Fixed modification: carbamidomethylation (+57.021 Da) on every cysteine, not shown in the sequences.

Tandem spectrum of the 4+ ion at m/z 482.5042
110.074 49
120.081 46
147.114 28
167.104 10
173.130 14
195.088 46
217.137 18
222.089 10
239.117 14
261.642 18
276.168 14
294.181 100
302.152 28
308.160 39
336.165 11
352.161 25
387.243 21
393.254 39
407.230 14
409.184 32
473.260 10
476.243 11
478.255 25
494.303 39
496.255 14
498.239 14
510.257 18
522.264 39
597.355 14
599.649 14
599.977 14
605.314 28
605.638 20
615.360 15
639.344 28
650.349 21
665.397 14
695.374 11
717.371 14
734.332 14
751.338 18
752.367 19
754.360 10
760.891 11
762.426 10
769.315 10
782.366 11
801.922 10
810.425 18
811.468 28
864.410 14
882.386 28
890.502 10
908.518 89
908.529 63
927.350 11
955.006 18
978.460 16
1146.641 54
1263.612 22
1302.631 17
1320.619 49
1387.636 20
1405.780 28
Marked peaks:
y1 +K	147.114
y2 +F	294.181
y3 +V	393.254
y4 +T	494.303
y7 +FGL	811.468
y8 +P	908.529
y10 +TH	1146.641
y11²⁺ +M	639.344
y13²⁺ +DQ	760.891
y14²⁺ +V	810.425
y16³⁺ +GH	605.314
b5	522.264
b5²⁺	261.642
b11	1263.612
b12 +G	1320.619
b13²⁺ +L	717.371
y13-NH3²⁺	752.367
y14-NH3²⁺	801.922
b8-H2O	864.410
b12-H2O	1302.631
precursor-NH3⁴⁺	478.255
GH internal	195.088
TH internal	239.117
PFG internal	302.152
GHVD internal	409.184
PFGLTV internal	615.360
immonium H	110.074
immonium F	120.081
Peptide call: LGHVDQMTHPFGLTVFK
Match confidence: confident
Calculated monoisotopic mass: 1925.9822 Da
Bond coverage: 14 of 16
Protein match: Low-density lipoprotein receptor-related protein 2 (Lrp2, A2ARV4)
Residues: 906-922
Protein's organism: Mus musculus
Neutral mass: 1925.988 Da

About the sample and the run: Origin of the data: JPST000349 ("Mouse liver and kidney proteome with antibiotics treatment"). In terms of species, the sample is from Mus musculus. Digestion was done with trypsin. Which instrument? TripleTOF 5600.